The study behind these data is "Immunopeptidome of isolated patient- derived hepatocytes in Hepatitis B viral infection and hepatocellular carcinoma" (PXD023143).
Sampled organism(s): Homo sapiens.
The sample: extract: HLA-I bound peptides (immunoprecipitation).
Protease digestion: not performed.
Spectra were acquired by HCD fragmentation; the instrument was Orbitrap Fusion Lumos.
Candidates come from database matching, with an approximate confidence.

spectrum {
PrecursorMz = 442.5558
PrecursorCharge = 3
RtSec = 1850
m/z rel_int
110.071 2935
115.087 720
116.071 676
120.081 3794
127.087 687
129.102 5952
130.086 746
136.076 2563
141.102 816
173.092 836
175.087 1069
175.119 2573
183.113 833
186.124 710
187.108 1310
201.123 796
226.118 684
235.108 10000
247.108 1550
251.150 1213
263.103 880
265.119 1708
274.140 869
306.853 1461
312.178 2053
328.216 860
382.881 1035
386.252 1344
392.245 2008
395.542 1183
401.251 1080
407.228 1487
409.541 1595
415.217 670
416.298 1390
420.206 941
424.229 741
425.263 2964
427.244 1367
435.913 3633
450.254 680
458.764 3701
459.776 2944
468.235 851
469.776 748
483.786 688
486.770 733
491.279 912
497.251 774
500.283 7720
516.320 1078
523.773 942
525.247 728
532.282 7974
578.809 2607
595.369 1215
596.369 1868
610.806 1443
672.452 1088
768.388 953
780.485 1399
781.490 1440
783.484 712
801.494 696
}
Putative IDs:
  DFM(ox)DEQKRLK (confidence 0.99)
PTMs: oxidation on M3 | Molecular formula: C56H92N16O19S | Calculated monoisotopic mass: 1324.6445 Da | Mass error: +0.8 ppm | Cleavages seen: 5 of 9 | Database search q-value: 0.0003 | Protein: Small ribosomal subunit protein mS33 (MRPS33, Q9Y291) | Location: 77-86 | Species: Homo sapiens | Measured neutral mass: 1324.646 Da | Residues whose order the peaks leave open: D1-F2, Q6-K7, R8-K10
Peak identities:
  416.298 y3
  672.452 y5
  801.494 y6
  401.251 y6++
  458.764 y7++
  532.282 y8++
  263.103 b2
  129.102 y1-H2O
  130.086 y1-NH3
  328.216 y5-NH3++
  783.484 y6-H2O
  392.245 y6-H2O++
  450.254 y7-NH3++
  500.283 y8-CH4SO++
  523.773 y8-NH3++
  235.108 a2
  120.081 imm. F